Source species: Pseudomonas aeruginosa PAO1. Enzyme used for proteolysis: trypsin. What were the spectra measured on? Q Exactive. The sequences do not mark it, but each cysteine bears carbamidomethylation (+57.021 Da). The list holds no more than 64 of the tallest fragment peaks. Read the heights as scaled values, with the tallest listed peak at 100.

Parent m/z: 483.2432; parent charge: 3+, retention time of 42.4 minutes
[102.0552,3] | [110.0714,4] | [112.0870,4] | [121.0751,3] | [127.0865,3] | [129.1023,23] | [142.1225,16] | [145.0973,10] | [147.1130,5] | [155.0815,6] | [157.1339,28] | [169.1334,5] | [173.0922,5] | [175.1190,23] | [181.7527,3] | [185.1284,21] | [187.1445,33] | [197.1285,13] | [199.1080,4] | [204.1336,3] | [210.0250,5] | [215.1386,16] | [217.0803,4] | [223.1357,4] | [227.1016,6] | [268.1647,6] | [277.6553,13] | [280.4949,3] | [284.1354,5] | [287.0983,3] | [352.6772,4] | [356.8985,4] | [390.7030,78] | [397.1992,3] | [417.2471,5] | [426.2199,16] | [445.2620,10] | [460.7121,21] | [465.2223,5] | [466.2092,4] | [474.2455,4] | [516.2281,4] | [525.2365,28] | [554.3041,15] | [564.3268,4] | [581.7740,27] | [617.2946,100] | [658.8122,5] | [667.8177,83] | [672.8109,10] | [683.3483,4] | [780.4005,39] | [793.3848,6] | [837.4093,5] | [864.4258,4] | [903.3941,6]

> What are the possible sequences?
ITALESESGDNRR (99%)

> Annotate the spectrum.
y1	175.1190
y3	445.2620
y3^2	223.1357
y6^2	352.6772
y8^2	460.7121
y9^2	525.2365
y10^2	581.7740
y11^2	617.2946
y12^2	667.8177
b2	215.1386
y8-NH3	903.3941
y9-H2O^2	516.2281
y12-H2O^2	658.8122
b2-H2O	197.1285
b3-H2O	268.1647
a2	187.1445
internal TA-CO	145.0973
internal TA-H2O	155.0815
internal AL-CO	157.1339
internal TA	173.0922
internal AL	185.1284
internal ES	217.0803
internal GDN	287.0983
Imm-E	102.0552
Imm-R-NH3	112.0870

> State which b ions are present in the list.
b2.

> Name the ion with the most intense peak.
Peak m/z 617.2946 -> y11^2: the last 11 residues (ALESESGDNRR), charge 2+.